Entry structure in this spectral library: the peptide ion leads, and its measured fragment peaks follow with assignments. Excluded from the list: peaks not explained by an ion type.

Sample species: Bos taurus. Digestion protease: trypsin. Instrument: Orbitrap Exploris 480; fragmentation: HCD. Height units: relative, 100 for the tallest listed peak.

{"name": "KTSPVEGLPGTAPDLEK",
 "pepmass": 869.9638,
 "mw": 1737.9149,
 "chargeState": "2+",
 "msms": [[927.477, 100, "y(9)"], [129.102, 51, "y(1)-H2O"], [601.319, 41, "y(5)"], [812.452, 26, "b(8)"], [147.113, 26, "y(1)"], [258.144, 21, "y(2)-H2O"], [1097.580, 20, "y(11)"], [1422.746, 19, "y(14)"], [1138.615, 16, "b(12)"], [1226.627, 15, "y(12)"], [130.086, 13, "y(1)-NH3"], [383.190, 12, "PVEG internal"], [672.356, 10, "y(6)"], [326.171, 10, "PVE internal"], [860.962, 10, "parent-H2O++"], [389.239, 10, "y(3)"], [213.123, 10, "b(2)-NH3"], [1350.698, 9, "b(14)"], [1509.785, 8, "y(15)"], [909.470, 8, "y(9)-H2O"], [583.310, 8, "y(5)-H2O"]]}
Assignment confidence: 99%

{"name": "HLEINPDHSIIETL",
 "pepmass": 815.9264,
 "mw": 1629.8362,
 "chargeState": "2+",
 "msms": [[522.249, 100, "b(9)++"], [110.071, 69, "H immonium"], [513.244, 64, "b(9)-H2O++"], [251.150, 50, "b(2)"], [569.786, 50, "y(10)++"], [223.155, 37, "a(2)"], [478.733, 33, "b(8)++"], [578.791, 32, "b(10)++"], [819.400, 23, "b(7)"], [635.334, 20, "b(11)++"], [362.182, 16, "b(3)-H2O"], [233.150, 15, "y(2)"], [607.319, 14, "b(5)"], [699.854, 14, "b(12)++"], [380.193, 12, "b(3)"], [493.278, 9, "b(4)"], [741.374, 9, "b(13)-H2O++"], [243.134, 9, "LE internal"], [1380.702, 9, "y(12)"], [1156.576, 9, "b(10)"], [1138.568, 8, "y(10)"], [132.102, 8, "y(1)"], [1043.490, 8, "b(9)"], [956.456, 7, "b(8)"], [1269.658, 7, "b(11)"], [201.123, 6, "SI internal"], [344.182, 6, "y(3)-H2O"], [215.139, 6, "y(2)-H2O"], [750.377, 5, "b(13)++"], [225.098, 5, "HS internal"], [1024.533, 5, "y(9)"], [213.087, 5, "PD internal"], [663.343, 5, "PDHSII internal"], [1398.705, 5, "b(12)"], [1025.473, 4, "b(9)-H2O"], [1493.791, 4, "y(13)"], [550.258, 4, "PDHSI internal"]]}
Assignment confidence: 99%